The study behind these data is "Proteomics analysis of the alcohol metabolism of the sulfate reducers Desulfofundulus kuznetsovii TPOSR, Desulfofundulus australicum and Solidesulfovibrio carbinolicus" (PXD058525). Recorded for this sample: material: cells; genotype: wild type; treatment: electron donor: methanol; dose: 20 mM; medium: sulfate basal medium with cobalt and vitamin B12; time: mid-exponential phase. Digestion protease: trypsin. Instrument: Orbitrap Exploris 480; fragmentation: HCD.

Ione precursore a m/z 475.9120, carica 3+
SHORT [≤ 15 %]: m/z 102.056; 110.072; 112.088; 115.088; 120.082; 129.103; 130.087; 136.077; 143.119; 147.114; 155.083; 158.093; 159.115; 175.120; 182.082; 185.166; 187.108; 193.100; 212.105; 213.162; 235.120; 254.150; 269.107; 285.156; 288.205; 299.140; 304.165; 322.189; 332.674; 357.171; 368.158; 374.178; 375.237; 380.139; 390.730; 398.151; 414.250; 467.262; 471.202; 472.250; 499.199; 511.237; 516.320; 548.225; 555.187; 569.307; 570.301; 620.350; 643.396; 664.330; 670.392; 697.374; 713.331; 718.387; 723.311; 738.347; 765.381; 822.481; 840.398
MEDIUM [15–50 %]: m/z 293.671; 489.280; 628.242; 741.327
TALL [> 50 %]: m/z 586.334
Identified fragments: 175.120 [y1 +R] | 288.205 [y2 +I] | 375.237 [y3 +S] | 489.280 [y4 +N] | 586.334 [y5 +P] | 293.671 [y5++] | 368.158 [b3 +TEH] | 499.199 [b4 +M] | 628.242 [b5 +E] | 741.327 [b6 +I] | 840.398 [b7 +V] | 158.093 [y1-NH3] | 472.250 [y4-NH3] | 569.307 [y5-NH3] | 285.156 [y5-NH3++] | 723.311 [b6-H2O] | 471.202 [a4] | 713.331 [a6] | 185.166 [IV-CO internal] | 212.105 [PN internal] | 213.162 [IV internal] | 269.107 [HM internal] | 374.178 [MEI internal] | 380.139 [EHM-H2O internal] | 398.151 [EHM internal] | 511.237 [HMEI internal] | 102.056 [imm E] | 110.072 [imm H] | 112.088 [imm R-NH3]
Best candidate: TEHMEIVPNSIR
Posterior probability: 99%
Mods: none; Chemical formula: C60H100N18O20S; Calculated monoisotopic mass: 1424.7082 Da; Mass error: +4.2 ppm; Backbone bonds with an ion: 9 of 11; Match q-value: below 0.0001; Protein match: ParA family protein (C3Y92_20505, A0A4P6HR68); Position in protein: 83-94; Measured neutral mass: 1424.714 Da; Stretches of unproven order: T1-H3